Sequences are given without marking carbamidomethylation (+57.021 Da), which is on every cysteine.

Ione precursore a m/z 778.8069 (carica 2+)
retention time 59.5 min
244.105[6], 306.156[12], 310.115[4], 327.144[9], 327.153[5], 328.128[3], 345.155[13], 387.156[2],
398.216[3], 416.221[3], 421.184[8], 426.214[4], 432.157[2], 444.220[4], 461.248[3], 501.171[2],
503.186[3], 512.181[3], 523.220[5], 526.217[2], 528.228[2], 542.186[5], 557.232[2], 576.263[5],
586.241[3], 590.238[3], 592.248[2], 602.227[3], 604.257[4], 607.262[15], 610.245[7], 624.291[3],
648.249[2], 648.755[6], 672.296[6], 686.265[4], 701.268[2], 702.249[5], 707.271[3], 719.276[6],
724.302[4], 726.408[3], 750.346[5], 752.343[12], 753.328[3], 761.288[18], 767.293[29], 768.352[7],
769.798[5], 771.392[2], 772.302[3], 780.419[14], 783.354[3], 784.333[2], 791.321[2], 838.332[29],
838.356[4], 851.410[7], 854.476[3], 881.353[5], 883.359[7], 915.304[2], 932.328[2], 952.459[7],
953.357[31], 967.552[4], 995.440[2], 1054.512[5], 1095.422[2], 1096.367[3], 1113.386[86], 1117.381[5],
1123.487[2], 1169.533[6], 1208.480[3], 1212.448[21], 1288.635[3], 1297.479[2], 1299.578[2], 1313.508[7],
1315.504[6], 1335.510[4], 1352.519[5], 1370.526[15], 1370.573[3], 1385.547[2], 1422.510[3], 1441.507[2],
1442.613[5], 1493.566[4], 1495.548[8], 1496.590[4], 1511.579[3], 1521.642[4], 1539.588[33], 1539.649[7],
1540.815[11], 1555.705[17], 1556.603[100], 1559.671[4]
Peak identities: 244.105: b2, 306.156: y2, 327.144: b3-H2O, 345.155: b3, 421.184: y3, 426.214: b4-H2O, 444.220: b4, 586.241: b5-H2O, 590.238: y4-NH3, 604.257: b5, 607.262: y4, 648.249: y10-H2O^2, 701.268: b6-H2O, 719.276: b6, 767.293: y5, 769.798: precursor-H2O^2, 772.302: b7-H2O, 838.332: y6, 932.328: b8-H2O, 953.357: y7, 1096.367: y8-NH3, 1113.386: y8, 1212.448: y9, 1313.508: y10, 1352.519: y11-H2O, 1370.526: y11, 1556.603: precursor
Putative peptide: WGTVCDACWDMR
Probability correct: 0.99
Mods: only the fixed ones | Chemical formula: C65H93N19O20S3 | Monoisotopic mass: 1555.6006 Da | Precursor error: -0.9 ppm | Cleavages seen: 10 of 11 | Order taken from the database: M11-R12

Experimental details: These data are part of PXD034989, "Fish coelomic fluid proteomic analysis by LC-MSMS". Protease: trypsin. The mass spectrometer used for acquisition was timsTOF Pro.